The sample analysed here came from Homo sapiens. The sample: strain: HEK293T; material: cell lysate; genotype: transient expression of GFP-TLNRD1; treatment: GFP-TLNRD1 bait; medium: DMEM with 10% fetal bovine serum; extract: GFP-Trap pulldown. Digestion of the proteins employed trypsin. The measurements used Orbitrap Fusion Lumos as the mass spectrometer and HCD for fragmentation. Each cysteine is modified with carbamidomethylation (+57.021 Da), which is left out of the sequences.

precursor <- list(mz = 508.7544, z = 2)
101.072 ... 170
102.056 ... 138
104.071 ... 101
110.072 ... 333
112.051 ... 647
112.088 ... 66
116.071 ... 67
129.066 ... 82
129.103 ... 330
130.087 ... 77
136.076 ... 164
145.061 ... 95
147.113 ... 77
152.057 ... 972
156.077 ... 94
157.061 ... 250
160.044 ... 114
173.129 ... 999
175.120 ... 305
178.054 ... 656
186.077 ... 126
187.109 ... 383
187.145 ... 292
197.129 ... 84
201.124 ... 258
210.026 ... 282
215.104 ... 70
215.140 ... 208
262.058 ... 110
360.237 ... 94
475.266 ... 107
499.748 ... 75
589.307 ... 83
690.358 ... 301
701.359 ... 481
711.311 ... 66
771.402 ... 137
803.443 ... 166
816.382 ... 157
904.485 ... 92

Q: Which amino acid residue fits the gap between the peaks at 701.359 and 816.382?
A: Gap 115.023: aspartate (D), residue mass 115.027.

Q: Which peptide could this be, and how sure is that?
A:
* TVDPETQAR (very strong)

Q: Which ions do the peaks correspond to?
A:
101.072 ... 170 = imm. Q
102.056 ... 138 = imm. E
104.071 ... 101 = ?
110.072 ... 333 = ?
112.051 ... 647 = ?
112.088 ... 66 = imm. R-NH3
116.071 ... 67 = ?
129.066 ... 82 = ?
129.103 ... 330 = ?
130.087 ... 77 = ?
136.076 ... 164 = ?
145.061 ... 95 = ?
147.113 ... 77 = ?
152.057 ... 972 = ?
156.077 ... 94 = ?
157.061 ... 250 = ?
160.044 ... 114 = ?
173.129 ... 999 = a2
175.120 ... 305 = y1
178.054 ... 656 = ?
186.077 ... 126 = ?
187.109 ... 383 = ?
187.145 ... 292 = ?
197.129 ... 84 = ?
201.124 ... 258 = b2
210.026 ... 282 = ?
215.104 ... 70 = ?
215.140 ... 208 = ?
262.058 ... 110 = ?
360.237 ... 94 = ?
475.266 ... 107 = y4
499.748 ... 75 = prec-H2O++
589.307 ... 83 = ?
690.358 ... 301 = ?
701.359 ... 481 = y6
711.311 ... 66 = ?
771.402 ... 137 = ?
803.443 ... 166 = ?
816.382 ... 157 = y7
904.485 ... 92 = ?

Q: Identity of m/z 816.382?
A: The peak at m/z 816.382 is y7: the last 7 residues (DPETQAR), charge 1+.